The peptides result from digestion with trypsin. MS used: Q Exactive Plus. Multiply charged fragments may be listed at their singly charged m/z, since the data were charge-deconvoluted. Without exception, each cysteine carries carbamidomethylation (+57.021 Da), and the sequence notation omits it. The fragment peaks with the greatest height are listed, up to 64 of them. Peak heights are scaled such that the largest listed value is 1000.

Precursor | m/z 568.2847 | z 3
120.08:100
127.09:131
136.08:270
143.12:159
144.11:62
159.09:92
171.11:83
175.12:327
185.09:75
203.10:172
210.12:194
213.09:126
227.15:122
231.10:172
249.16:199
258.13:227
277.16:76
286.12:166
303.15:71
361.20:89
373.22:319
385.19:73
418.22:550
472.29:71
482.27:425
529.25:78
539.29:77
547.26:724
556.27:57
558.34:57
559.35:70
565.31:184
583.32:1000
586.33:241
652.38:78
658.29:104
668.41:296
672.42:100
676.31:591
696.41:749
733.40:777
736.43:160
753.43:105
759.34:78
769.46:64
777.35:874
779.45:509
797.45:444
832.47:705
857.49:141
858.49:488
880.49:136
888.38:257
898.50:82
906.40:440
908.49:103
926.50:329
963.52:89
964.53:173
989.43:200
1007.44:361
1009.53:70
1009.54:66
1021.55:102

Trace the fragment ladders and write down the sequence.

Since the precursor at m/z 568.2847 has charge 3+, its neutral mass is 1701.832 Da.

y series | from C-terminus | start H2O + H+ (19.018):
y1 175.12: +156.10 = R
y2 361.20: +186.08 = W
y3 418.22: +57.02 = G
y4 547.26: +129.04 = E
y5 676.31: +129.05 = E
y6 777.35: +101.04 = T
y7 906.40: +129.05 = E
y8 1007.44: +101.04 = T
Taking the last y ion from MH+ leaves 695.40 = a gap, not read here

b series, N-terminal residue first, counted from a proton (1.007):
b? 482.27: +481.26 = a gap, not read here
b? 583.32: +101.05 = T
b? 696.41: +113.09 = L/I
b? 797.45: +101.04 = T
b? 926.50: +129.05 = E

So far the sequence reads <gap 481.26>TLTETEEGWR, with masses in place of the unread parts. I and L are not distinguished.

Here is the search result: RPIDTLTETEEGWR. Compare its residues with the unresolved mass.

RPID accounts for the 481.26 gap (calc. 481.265).
Peptide mass: 1701.832 Da (calculated).

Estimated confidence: confident, 99%
Assignments: 175.12: y1 | 361.20: y2 | 418.22: y3 | 547.26: y4 | 676.31: y5 | 777.35: y6 | 906.40: y7 | 1007.44: y8 | 482.27: b4 | 583.32: b5 | 696.41: b6 | 797.45: b7 | 926.50: b8 | 529.25: y4-18 | 658.29: y5-18 | 759.34: y6-18 | 888.38: y7-18 | 989.43: y8-18 | 565.31: b5-18 | 779.45: b7-18 | 908.49: b8-18 | 1009.53: b9-18 | 668.41: a6 | 769.46: a7 | 898.50: a8 | 203.10: internal TE-28 | 213.09: internal TE-18 | 231.10: internal TE | 159.09: imm W